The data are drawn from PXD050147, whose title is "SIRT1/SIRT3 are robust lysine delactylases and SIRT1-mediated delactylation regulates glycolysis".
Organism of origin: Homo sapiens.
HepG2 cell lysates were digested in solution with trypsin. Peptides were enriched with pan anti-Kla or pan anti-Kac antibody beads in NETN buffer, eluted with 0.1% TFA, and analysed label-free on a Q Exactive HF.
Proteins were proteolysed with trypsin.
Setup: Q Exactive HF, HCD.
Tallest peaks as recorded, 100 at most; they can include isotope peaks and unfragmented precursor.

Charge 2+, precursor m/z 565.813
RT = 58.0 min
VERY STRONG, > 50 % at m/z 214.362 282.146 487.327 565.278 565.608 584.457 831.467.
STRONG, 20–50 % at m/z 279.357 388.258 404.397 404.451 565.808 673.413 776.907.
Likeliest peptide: EK(ac)GTWVQLK
Match probability: 99%
Formula: C52H83N13O15; Explained intensity: 38%; Cleavages seen: 4 of 8; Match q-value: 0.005; Species: Homo sapiens; Measured neutral mass: 1129.611 Da
Explained peaks:
282.146 b2-H2O
388.258 y3
487.327 y4
673.413 y5
831.467 y7